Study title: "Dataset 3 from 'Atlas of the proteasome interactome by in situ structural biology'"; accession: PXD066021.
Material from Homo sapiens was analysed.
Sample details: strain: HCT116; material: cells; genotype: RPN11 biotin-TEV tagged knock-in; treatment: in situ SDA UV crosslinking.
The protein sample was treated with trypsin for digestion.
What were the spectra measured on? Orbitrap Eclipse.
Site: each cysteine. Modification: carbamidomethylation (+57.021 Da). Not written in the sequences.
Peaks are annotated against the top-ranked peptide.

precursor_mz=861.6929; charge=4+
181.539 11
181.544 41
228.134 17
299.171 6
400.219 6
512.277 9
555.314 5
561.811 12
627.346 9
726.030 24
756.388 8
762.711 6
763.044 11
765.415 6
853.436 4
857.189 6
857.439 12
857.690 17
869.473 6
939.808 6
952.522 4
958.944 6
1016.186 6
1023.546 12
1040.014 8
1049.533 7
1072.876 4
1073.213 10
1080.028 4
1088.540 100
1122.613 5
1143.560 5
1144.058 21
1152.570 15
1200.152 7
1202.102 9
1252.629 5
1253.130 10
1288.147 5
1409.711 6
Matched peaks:
1040.014,y17^2+
1088.540,y18^2+
726.030,y18^3+
1152.570,y19^2+
1202.102,y20^2+
1252.629,y21^2+
1288.147,y22^2+
939.808,y24^3+
1072.876,y28^3+
228.134,b2
299.171,b3
400.219,b4
627.346,b6
756.388,b7
869.473,b8
1080.028,y18-NH3^2+
1143.560,y19-H2O^2+
1144.058,y19-NH3^2+
1023.546,b10-H2O
1122.613,b11-H2O
857.189,precursor-H2O^4+
857.439,precursor-NH3^4+
857.690,precursor-NH3^4+ M+1
1073.213,y28^3+ M+1
1253.130,y21^2+ M+1
Sequences that fit:
- LNATNIELATVQPGQNFHMFTKEELEEVIK: probable
Formula: C153H243N39O49S
Theoretical neutral mass: 3442.7443 Da
Precursor mass error: -0.5 ppm
Intensity explained: 70%
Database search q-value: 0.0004
Protein's organism: Homo sapiens
Residues whose order the peaks leave open: L1-N2, N5-I6, G14-K30